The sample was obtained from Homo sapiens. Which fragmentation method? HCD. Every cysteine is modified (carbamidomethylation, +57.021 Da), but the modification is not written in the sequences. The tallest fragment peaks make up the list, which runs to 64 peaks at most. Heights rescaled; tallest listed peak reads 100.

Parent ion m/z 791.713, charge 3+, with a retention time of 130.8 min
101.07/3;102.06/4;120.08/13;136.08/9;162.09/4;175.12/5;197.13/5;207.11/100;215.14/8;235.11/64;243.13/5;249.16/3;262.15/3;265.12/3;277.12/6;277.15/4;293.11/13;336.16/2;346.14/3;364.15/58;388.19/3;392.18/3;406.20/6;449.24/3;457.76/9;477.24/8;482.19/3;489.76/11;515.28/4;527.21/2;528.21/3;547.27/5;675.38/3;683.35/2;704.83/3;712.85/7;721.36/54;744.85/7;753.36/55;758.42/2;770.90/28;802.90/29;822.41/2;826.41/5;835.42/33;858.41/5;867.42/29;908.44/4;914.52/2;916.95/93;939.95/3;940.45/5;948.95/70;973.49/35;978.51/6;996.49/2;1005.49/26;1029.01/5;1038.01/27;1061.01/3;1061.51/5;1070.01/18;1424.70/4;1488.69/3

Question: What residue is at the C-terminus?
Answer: Arginine (R).

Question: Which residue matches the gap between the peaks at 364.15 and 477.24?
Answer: The gap is 113.09, which matches leucine or isoleucine (L/I), residue mass 113.08.

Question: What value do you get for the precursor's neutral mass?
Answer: 2372.117 Da; that is (m/z − 1.00728) times 3.

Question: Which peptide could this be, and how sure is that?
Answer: {"SFEIYEVPWEDRM(ox)SLVNSR": 0.99}

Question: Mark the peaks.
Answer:
m/z 175.12: y1 +R
m/z 262.15: y2 +S
m/z 675.38: y6
m/z 822.41: y7 +M(ox)
m/z 978.51: y8 +R
m/z 489.76: y8²⁺
m/z 547.27: y9²⁺ +D
m/z 704.83: y11²⁺ +WE
m/z 753.36: y12²⁺ +P
m/z 802.90: y13²⁺ +V
m/z 867.42: y14²⁺ +E
m/z 948.95: y15²⁺ +Y
m/z 1005.49: y16²⁺ +I
m/z 1070.01: y17²⁺ +E
m/z 235.11: b2 +SF
m/z 364.15: b3 +E
m/z 477.24: b4 +I
m/z 758.42: y7-CH4SO
m/z 914.52: y8-CH4SO
m/z 457.76: y8-CH4SO²⁺
m/z 515.28: y9-CH4SO²⁺
m/z 1488.69: y12-NH3
m/z 721.36: y12-CH4SO²⁺
m/z 744.85: y12-NH3²⁺
m/z 770.90: y13-CH4SO²⁺
m/z 835.42: y14-CH4SO²⁺
m/z 858.41: y14-H2O²⁺
m/z 916.95: y15-CH4SO²⁺
m/z 939.95: y15-H2O²⁺
m/z 973.49: y16-CH4SO²⁺
m/z 996.49: y16-H2O²⁺
m/z 1038.01: y17-CH4SO²⁺
m/z 1061.01: y17-H2O²⁺
m/z 1061.51: y17-NH3²⁺
m/z 346.14: b3-H2O
m/z 207.11: a2
m/z 336.16: a3
m/z 449.24: a4
m/z 197.13: internal-VP
m/z 215.14: internal-EI-CO
m/z 243.13: internal-EI
m/z 249.16: internal-IY-CO
m/z 265.12: internal-YE-CO
m/z 277.12: internal-FE
m/z 277.15: internal-IY
m/z 293.11: internal-YE
m/z 388.19: internal-EIY-H2O
m/z 392.18: internal-YEV
m/z 406.20: internal-EIY
m/z 528.21: internal-PWED
m/z 102.06: Imm-E
m/z 120.08: Imm-F
m/z 136.08: Imm-Y
m/z 940.45: y15-H2O²⁺ isotope

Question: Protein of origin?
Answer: Cystatin-S (CST4, P01036), residues 119 to 137.

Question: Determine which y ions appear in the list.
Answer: y1, y2, y6, y7, y8, y9, y11, y12, y13, y14, y15, y16 and y17.

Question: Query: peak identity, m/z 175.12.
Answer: m/z 175.12 is identified as y1, representing the last residue (R), charge 1+.

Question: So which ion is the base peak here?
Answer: The peak at m/z 207.11 is a2: the first 2 residues (SF), charge 1+, minus CO.